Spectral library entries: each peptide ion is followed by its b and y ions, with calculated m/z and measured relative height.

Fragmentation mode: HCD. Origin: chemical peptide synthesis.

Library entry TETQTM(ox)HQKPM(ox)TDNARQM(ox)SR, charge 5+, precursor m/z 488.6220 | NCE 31
175.119 4 y(1)
231.098 51 b(2)
439.717 33 y(7)^2
446.868 18 y(11)^3
460.204 20 b(4)
489.566 14 y(12)^3
497.230 12 y(8)^2
532.252 10 y(13)^3
537.245 100 y(4)
547.754 8 y(9)^2
561.251 9 b(5)
577.939 37 y(14)^3
621.272 7 y(10)^2
626.950 15 y(15)^3
660.633 53 y(16)^3
669.798 35 y(11)^2
703.319 8 y(17)^3
733.846 7 y(12)^2

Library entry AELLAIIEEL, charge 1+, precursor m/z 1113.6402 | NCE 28
132.102 2 y(1)
201.087 7 b(2)
261.145 1 y(2)
314.171 33 b(3)
390.187 4 y(3)
427.255 36 b(4)
498.292 100 b(5)
503.271 4 y(4)
611.376 62 b(6)
616.355 3 y(5)
724.460 11 b(7)
853.503 5 b(8)

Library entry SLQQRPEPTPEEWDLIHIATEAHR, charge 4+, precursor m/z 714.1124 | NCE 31
175.119 13 y(1)
201.123 30 b(2)
307.174 2 b(5)^2
312.178 3 y(2)
329.182 6 b(3)
383.215 9 y(3)
420.222 7 b(7)^2
457.241 1 b(4)
467.746 27 y(8)^2
468.749 7 b(8)^2
512.258 6 y(4)
519.272 15 b(9)^2
524.288 5 y(9)^2
567.799 3 b(10)^2
580.830 10 y(10)^2
606.304 76 y(15)^3
632.320 2 b(11)^2
638.344 11 y(11)^2
639.987 2 y(16)^3
672.338 3 y(17)^3
684.342 47 y(6)
686.341 4 b(17)^3
696.841 1 b(12)^2
731.383 18 y(12)^2
795.905 24 y(13)^2
797.426 28 y(7)
799.736 5 y(20)^3
824.412 2 b(21)^3
839.437 36 b(7)
842.423 28 y(21)^3
848.091 3 b(22)^3
860.426 14 y(14)^2
885.109 53 y(22)^3
908.952 100 y(15)^2
934.485 33 y(8)
936.490 6 b(8)
960.479 2 b(16)^2
1008.003 10 y(17)^2
1037.537 31 b(9)
1047.569 7 y(9)
1160.653 4 y(10)
1275.680 3 y(11)
1461.760 2 y(12)

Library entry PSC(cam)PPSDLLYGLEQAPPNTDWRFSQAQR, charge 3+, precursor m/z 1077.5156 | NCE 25
175.119 9 y(1)
185.092 11 b(2)
345.123 100 b(3)
442.175 14 b(4)
539.781 51 y(8)^2
626.260 4 b(6)
741.287 16 b(7)
753.366 9 y(12)^2
801.892 72 y(13)^2
837.411 18 y(14)^2
854.371 7 b(8)
901.440 13 y(15)^2
965.961 17 y(16)^2
967.455 15 b(9)
1022.503 8 y(17)^2
1051.014 39 y(18)^2
1130.519 7 b(10)
1132.546 32 y(19)^2
1187.540 5 b(11)
1189.088 20 y(20)^2
1245.630 26 y(21)^2
1300.624 3 b(12)
1303.143 5 y(22)^2
1346.659 5 y(23)^2
1395.186 31 y(24)^2
1429.667 4 b(13)
1443.712 67 y(25)^2
1523.727 5 y(26)^2
1628.762 9 b(15)

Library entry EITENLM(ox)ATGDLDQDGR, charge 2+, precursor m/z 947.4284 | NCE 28
175.119 4 y(1)
232.140 28 y(2)
243.134 12 b(2)
344.182 7 b(3)
347.167 18 y(3)
473.224 8 b(4)
475.226 27 y(4)
524.239 5 y(10)^2
587.267 20 b(5)
590.253 28 y(5)
597.756 4 y(11)^2
700.351 26 b(6)
703.337 28 y(6)
711.320 6 y(13)^2
775.841 4 y(14)^2
818.364 21 y(7)
826.365 29 y(15)^2
847.387 11 b(7)
875.385 86 y(8)
918.424 8 b(8)
976.433 85 y(9)
1019.471 6 b(9)
1047.470 100 y(10)
1076.493 1 b(10)
1191.520 3 b(11)
1194.505 77 y(11)
1304.604 1 b(12)
1307.590 29 y(12)
1421.633 23 y(13)
1550.675 6 y(14)
1651.723 3 y(15)

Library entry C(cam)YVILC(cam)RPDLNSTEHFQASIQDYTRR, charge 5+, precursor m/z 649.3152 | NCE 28
175.119 3 y(1)
298.169 6 y(4)^2
324.101 25 b(2)
423.170 17 b(3)
483.238 1 b(7)^2
507.923 8 y(12)^3
519.770 1 y(8)^2
536.254 2 b(4)
550.938 1 y(13)^3
555.289 3 y(9)^2
595.331 1 y(4)
613.631 3 y(15)^3
619.318 7 y(10)^2
649.338 100 b(5)
651.645 2 y(16)^3
689.340 4 y(17)^3
692.852 13 y(11)^2
710.358 2 y(5)
760.033 3 y(19)^3
761.381 8 y(12)^2
825.903 3 y(13)^2
865.410 6 y(21)^3
876.427 2 y(14)^2
903.105 13 y(22)^3
940.800 5 y(23)^3

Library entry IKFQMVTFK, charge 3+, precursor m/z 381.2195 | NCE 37
147.113 100 y(1)
198.118 1 y(3)^2
242.186 12 b(2)
294.181 71 y(2)
389.255 7 b(3)
395.229 63 y(3)
494.297 20 y(4)
517.313 1 b(4)
625.338 8 y(5)
648.354 1 b(5)
753.396 3 y(6)
900.465 4 y(7)

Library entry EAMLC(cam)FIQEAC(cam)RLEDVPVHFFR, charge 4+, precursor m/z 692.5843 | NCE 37
175.119 37 y(1)
201.087 87 b(2)
303.661 39 y(4)^2
332.127 46 b(3)
401.722 52 y(6)^2
469.256 40 y(3)
606.315 38 y(4)
705.383 29 y(5)
802.436 100 y(6)
823.417 52 y(13)^2
887.938 79 y(14)^2
901.504 57 y(7)
951.968 90 y(15)^2
1008.510 64 y(16)^2
1082.044 39 y(17)^2